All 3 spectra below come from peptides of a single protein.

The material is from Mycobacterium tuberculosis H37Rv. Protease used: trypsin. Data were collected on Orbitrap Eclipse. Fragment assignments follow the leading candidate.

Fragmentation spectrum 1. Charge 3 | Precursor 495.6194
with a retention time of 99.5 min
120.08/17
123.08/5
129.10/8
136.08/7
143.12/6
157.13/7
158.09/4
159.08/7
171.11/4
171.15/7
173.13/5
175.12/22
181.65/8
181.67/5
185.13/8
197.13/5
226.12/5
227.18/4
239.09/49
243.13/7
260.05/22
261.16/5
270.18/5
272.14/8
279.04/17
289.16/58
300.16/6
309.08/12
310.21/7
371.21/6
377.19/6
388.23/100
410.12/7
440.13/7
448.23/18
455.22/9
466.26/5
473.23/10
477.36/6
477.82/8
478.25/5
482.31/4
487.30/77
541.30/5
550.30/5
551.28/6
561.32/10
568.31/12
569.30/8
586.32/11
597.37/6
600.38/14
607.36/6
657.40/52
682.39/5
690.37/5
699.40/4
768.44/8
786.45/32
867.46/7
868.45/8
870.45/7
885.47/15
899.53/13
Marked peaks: y1 at 175.12, y3 at 289.16, y4 at 388.23, y5 at 487.30, y6 at 600.38, y7 at 657.40, y8 at 786.45, y9 at 899.53, b2 at 185.13, b5 at 473.23, b6 at 586.32, b7 at 699.40, b9 at 885.47, y1-NH3 at 158.09, y3-NH3 at 272.14, y4-NH3 at 371.21, y8-H2O at 768.44, b5-H2O at 455.22, b6-H2O at 568.31, b9-H2O at 867.46, a2 at 157.13, int GL-CO at 143.12, int GL at 171.11, int LL at 227.18, int LE at 243.13, int GLV at 270.18, int LEG at 300.16
Plausible peptides:
1. LASNSLLEGLVVGGR, probability 99%

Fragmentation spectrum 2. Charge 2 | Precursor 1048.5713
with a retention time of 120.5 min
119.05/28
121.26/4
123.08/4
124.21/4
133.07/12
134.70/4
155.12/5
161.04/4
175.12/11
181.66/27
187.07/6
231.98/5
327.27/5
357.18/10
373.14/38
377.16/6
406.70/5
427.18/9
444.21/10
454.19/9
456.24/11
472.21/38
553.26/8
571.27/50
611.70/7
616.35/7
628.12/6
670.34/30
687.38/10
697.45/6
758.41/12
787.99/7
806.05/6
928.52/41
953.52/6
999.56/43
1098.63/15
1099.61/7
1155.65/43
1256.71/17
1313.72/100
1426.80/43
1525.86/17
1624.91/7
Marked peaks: y1 at 175.12, y6 at 616.35, y7 at 687.38, y8 at 758.41, y10 at 928.52, y11 at 999.56, y12 at 1098.63, y13 at 1155.65, y14 at 1256.71, y15 at 1313.72, y16 at 1426.80, y17 at 1525.86, b2 at 187.07, b4 at 373.14, b5 at 472.21, b6 at 571.27, b7 at 670.34, b5-H2O at 454.19, b6-H2O at 553.26, a5 at 444.21, int AADV at 357.18
Plausible peptides:
1. DAADVVVIGTGVAGLAAALAADR, probability 99%

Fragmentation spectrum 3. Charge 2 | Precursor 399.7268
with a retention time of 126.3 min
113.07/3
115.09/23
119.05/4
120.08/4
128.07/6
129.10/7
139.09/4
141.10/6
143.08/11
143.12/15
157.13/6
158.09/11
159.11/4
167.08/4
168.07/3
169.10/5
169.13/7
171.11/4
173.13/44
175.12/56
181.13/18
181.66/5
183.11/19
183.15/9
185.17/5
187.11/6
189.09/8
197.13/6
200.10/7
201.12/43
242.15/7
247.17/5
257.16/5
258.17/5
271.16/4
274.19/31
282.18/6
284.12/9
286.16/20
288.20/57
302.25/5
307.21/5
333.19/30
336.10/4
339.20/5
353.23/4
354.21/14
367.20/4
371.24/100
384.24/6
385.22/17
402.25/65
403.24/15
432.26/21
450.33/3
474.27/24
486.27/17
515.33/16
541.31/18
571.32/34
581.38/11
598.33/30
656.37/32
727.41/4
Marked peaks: y1 at 175.12, y2 at 274.19, y3 at 371.24, y4 at 486.27, y6 at 656.37, y7 at 727.41, b2 at 143.08, b3 at 200.10, y1-NH3 at 158.09, y2-NH3 at 257.16, y3-H2O at 353.23, y3-NH3 at 354.21, a2 at 115.09, int AGI at 242.15
Plausible peptides:
1. AAGIDPVR, probability 99%

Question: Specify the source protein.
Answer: L-aspartate oxidase (nadB, P9WJJ9).

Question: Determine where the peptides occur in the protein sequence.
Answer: DAADVVVIGTGVAGLAAALAADR (8-30), AAGIDPVR (323-330), LASNSLLEGLVVGGR (376-390).

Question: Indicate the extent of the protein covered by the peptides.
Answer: Coverage 9% (46/527 residues).